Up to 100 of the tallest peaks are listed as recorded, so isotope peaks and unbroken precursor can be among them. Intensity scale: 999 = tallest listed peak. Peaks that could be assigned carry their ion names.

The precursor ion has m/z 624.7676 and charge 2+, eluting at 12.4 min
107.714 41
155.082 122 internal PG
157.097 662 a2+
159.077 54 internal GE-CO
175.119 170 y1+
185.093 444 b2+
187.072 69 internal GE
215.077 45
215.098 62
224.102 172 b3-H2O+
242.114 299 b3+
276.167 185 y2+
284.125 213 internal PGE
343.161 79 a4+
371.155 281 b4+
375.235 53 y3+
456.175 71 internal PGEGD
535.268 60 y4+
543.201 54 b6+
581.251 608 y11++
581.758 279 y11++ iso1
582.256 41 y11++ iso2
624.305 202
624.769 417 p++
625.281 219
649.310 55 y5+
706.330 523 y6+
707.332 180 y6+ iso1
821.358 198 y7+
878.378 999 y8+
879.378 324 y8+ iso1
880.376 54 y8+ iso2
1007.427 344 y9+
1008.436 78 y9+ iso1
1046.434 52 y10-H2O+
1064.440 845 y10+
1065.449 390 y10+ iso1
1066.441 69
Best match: SPGEGDGNC[+57.0215]VTR (confidence 0.99)
Modifications: carbamidomethylation on C9
Elemental formula: C47H77N17O21S
Mass error: +0.5 ppm
Matched intensity: 93%
Backbone bonds with an ion: 11 of 11
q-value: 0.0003
Protein match: Ceruloplasmin (CP, P00450)
Organism: Homo sapiens
Neutral mass: 1247.521 Da
Termini: one end was not made by the enzyme
Residues the ladder does not order: none

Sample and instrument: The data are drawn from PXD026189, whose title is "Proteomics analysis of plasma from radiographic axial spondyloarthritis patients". Sample organism: Homo sapiens. Plasma depleted of six abundant proteins (Hu6 affinity cartridge), short SDS-PAGE migration, single band excised, trypsin digestion, label-free LC-MS/MS on Q Exactive HF. The sample: material: depleted plasma; treatment: adalimumab; clinical group: axial spondyloarthritis, responder. The digest was prepared with trypsin. The measurements were made on Q Exactive HF.